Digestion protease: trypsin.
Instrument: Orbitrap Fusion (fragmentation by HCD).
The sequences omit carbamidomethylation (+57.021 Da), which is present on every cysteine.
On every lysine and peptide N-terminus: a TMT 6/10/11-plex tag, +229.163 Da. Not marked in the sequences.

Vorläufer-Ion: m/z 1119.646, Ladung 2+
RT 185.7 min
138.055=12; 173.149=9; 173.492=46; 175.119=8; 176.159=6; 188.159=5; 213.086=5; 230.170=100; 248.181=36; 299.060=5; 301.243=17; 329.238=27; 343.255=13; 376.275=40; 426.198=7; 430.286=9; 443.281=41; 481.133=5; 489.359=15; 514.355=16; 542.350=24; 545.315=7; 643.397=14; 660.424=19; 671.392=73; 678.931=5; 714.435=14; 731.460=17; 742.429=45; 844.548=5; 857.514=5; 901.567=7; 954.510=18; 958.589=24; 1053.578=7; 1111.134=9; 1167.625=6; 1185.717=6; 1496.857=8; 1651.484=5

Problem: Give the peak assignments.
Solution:
213.086	internal PD
230.170	whole tag
301.243	a1
329.238	b1
376.275	y1
426.198	internal PDVN
443.281	b2
489.359	y2
514.355	a3
542.350	b3
643.397	y4-NH3
660.424	y4
671.392	b4
714.435	y5-NH3
731.460	y5
742.429	b5
844.548	y6
901.567	y7
954.510	b7
958.589	y8
1053.578	b8
1111.134	prec-NH3++
1167.625	b9
1185.717	y10
1496.857	y13

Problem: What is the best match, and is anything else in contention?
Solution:
1) VNVEAPDVNIGGLAGNLK, probability 99%

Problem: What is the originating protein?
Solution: AHNAK nucleoprotein (AHNAK, A0ABB5UP96), residues 664 to 681; number of other genes with the same peptide: 5.

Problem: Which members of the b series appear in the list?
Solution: b1, b2, b3, b4, b5, b7, b8 and b9.